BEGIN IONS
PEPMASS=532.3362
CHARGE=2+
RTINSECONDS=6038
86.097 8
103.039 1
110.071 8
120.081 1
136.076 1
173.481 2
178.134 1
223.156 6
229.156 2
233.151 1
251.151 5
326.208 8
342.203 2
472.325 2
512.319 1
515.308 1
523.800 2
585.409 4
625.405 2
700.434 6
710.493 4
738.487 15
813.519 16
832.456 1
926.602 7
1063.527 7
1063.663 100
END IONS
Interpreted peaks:
86.097	L/I immonium
110.071	H immonium
223.156	a2
251.151	b2
342.203	internal-LLD
472.325	y4
585.409	y5
700.434	y6
813.519	y7
926.602	y8
1063.663	precursor
Call: HLLDLLARL, confident
Mods: none
Molecular formula: C49H86N14O12
Calculated mass: 1062.6550 Da
Precursor mass error: +2.7 ppm
Share of listed intensity explained: 76%
Backbone bonds with an ion: 5 of 8
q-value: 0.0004
Source protein: Gamma-tubulin complex component 2 (TUBGCP2, Q9BSJ2)
Neutral mass: 1062.658 Da
Order taken from the database: L6-L9

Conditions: The sample analysed here came from Homo sapiens. Conditions of this sample: run type: fraction series; strain: SK-N-MC expressing HLA-A*02:01; material: cells; health: Ewing sarcoma; treatment: untreated; extract: HLA class I peptides (bb7.2 immunoprecipitation); fraction: 6. Protease: none. Instrument for these spectra: Orbitrap Fusion.